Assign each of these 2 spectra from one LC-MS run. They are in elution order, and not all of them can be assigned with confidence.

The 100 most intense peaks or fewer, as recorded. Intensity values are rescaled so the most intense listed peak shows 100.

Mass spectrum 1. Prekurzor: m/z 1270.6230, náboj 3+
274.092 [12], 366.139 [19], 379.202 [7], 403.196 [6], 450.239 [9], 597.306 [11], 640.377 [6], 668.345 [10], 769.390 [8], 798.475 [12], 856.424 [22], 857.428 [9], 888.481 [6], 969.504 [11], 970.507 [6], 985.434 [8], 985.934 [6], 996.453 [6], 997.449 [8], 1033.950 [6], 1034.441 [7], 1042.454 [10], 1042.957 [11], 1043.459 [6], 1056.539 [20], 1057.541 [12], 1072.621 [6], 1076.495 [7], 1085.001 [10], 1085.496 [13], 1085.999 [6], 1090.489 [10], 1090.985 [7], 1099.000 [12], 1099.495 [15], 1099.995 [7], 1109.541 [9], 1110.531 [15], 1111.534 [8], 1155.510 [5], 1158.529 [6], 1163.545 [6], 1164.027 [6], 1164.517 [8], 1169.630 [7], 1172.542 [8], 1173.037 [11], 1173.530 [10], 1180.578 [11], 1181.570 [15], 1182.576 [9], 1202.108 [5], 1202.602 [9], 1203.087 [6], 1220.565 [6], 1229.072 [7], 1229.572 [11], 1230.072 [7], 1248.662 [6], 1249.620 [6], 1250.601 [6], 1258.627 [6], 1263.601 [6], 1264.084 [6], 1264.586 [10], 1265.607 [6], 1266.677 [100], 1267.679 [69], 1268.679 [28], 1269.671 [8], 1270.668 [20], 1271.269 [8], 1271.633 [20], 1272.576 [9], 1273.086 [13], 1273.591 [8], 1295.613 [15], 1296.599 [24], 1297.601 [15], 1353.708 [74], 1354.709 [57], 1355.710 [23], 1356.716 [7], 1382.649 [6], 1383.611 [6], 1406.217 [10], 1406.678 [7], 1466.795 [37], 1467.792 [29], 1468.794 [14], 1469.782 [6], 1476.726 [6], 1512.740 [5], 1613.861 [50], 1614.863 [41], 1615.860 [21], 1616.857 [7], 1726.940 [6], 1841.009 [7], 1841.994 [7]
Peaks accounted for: [(379.202, "y3"), (450.239, "y4"), (597.306, "y5"), (668.345, "y6"), (769.390, "y7"), (856.424, "y8"), (969.504, "y9"), (1056.539, "y10"), (1169.630, "y11"), (1266.677, "y12"), (1353.708, "y13"), (1466.795, "y14"), (1613.861, "y15"), (1726.940, "y16"), (1841.009, "y17"), (997.449, "b8"), (1110.531, "b9"), (1181.570, "b10"), (1296.599, "b11"), (1383.611, "b12"), (985.434, "b17 2+"), (1042.454, "b18 2+"), (1099.000, "b19 2+"), (1172.542, "b20 2+"), (1229.072, "b21 2+"), (1272.576, "b22 2+"), (1248.662, "y12-H2O"), (403.196, "b4-H2O"), (1163.545, "b10-H2O"), (1033.950, "b18-NH3 2+"), (1090.489, "b19-NH3 2+"), (1164.027, "b20-NH3 2+"), (1220.565, "b21-NH3 2+"), (1264.084, "b22-NH3 2+"), (857.428, "y8 iso1"), (970.507, "y9 iso1"), (985.934, "b17 2+ iso1"), (1042.957, "b18 2+ iso1"), (1043.459, "b18 2+ iso2"), (1057.541, "y10 iso1"), (1090.985, "b19-NH3 2+ iso1"), (1099.495, "b19 2+ iso1"), (1099.995, "b19 2+ iso2"), (1111.534, "b9 iso1"), (1173.037, "b20 2+ iso1"), (1173.530, "b20 2+ iso2"), (1182.576, "b10 iso1"), (1229.572, "b21 2+ iso1"), (1230.072, "b21 2+ iso2"), (1264.586, "b22-NH3 2+ iso1"), (1267.679, "y12 iso1"), (1268.679, "y12 iso2"), (1273.086, "b22 2+ iso1"), (1273.591, "b22 2+ iso2"), (1297.601, "b11 iso1"), (1354.709, "y13 iso1"), (1355.710, "y13 iso2"), (1356.716, "y13 iso3"), (1467.792, "y14 iso1"), (1468.794, "y14 iso2"), (1614.863, "y15 iso1"), (1615.860, "y15 iso2"), (1616.857, "y15 iso3")]
Leading candidate: FATTFYQ(deam)HLADSKNDNDNIFLSPLSISTAFAMTK
P(correct): 0.45
Not ruled out: FATTFYQHLADSKN(deam)DNDNIFLSPLSISTAFAMTK, 0.15; FATTFYQHLADSKNDN(deam)DNIFLSPLSISTAFAMTK, 0.10
The fragments leave the site open.

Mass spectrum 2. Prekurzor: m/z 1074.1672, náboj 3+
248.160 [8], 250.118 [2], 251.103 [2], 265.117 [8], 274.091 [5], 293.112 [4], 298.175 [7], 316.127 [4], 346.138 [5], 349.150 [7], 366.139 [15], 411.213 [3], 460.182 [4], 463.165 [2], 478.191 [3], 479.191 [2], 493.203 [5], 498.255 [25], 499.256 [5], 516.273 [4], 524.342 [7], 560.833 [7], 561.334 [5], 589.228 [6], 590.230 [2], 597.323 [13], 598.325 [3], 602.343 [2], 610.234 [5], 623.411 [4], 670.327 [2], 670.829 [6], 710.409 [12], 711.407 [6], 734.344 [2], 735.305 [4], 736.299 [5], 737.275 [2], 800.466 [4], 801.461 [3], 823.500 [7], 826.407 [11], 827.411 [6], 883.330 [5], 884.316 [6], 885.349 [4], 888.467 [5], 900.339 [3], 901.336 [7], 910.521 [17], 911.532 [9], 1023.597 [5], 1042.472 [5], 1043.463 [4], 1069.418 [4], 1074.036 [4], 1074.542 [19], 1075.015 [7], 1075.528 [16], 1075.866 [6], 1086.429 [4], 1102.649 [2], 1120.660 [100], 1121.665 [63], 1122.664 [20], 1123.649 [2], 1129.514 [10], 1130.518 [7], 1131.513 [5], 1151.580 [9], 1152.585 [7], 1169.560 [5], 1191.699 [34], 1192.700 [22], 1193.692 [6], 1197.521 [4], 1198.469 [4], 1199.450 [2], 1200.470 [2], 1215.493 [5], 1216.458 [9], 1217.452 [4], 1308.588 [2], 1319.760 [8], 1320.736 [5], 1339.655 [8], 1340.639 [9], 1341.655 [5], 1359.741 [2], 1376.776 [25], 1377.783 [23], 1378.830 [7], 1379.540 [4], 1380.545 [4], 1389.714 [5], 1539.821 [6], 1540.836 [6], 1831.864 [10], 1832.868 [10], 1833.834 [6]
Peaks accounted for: [(248.160, "y2"), (498.255, "y4"), (597.323, "y5"), (710.409, "y6"), (823.500, "y7"), (910.521, "y8"), (1023.597, "y9"), (1120.660, "y10"), (560.833, "y10 2+"), (1191.699, "y11"), (1319.760, "y12"), (1376.776, "y13"), (1539.821, "y14"), (293.112, "b2"), (478.191, "b4"), (901.336, "b7"), (1216.458, "b9"), (1379.540, "b10"), (1102.649, "y10-H2O"), (1359.741, "y13-NH3"), (1151.580, "y20-H2O 2+"), (346.138, "b3-H2O"), (460.182, "b4-H2O"), (589.228, "b5-H2O"), (736.299, "b6-H2O"), (737.275, "b6-NH3"), (883.330, "b7-H2O"), (884.316, "b7-NH3"), (1069.418, "b8-H2O"), (1199.450, "b9-NH3"), (265.117, "a2"), (251.103, "internal YS"), (298.175, "internal PLS"), (316.127, "internal WE"), (349.150, "internal YAN"), (463.165, "internal M(ox)WE"), (479.191, "internal WEY"), (524.342, "internal PLSLL"), (610.234, "internal Q(deam)FM(ox)W"), (623.411, "internal PLSLLV"), (499.256, "y4 iso1"), (561.334, "y10 2+ iso1"), (590.230, "b5-H2O iso1"), (598.325, "y5 iso1"), (711.407, "y6 iso1"), (911.532, "y8 iso1"), (1121.665, "y10 iso1"), (1122.664, "y10 iso2"), (1192.700, "y11 iso1"), (1217.452, "b9 iso1"), (1377.783, "y13 iso1"), (1380.545, "b10 iso1"), (1540.836, "y14 iso1")]
Leading candidate: EYANQ(deam)FM(ox)WEYSTNYGQAPLSLLVSYTK
P(correct): 0.95
Mods: deamidation on Q5 and oxidation on M7
Backbone bonds with an ion: 17 of 26
Protein's organism: Homo sapiens
Stretches of unproven order: E1-Y2, A3-N4, Q5-M7, W8-E9, S11-N13, S24-Y25, T26-K27

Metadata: This sample is of Homo sapiens origin. Experimental condition: material: depleted plasma; treatment: adalimumab; clinical group: axial spondyloarthritis, non-responder. For digestion, trypsin was used. The instrument in this experiment was Q Exactive HF.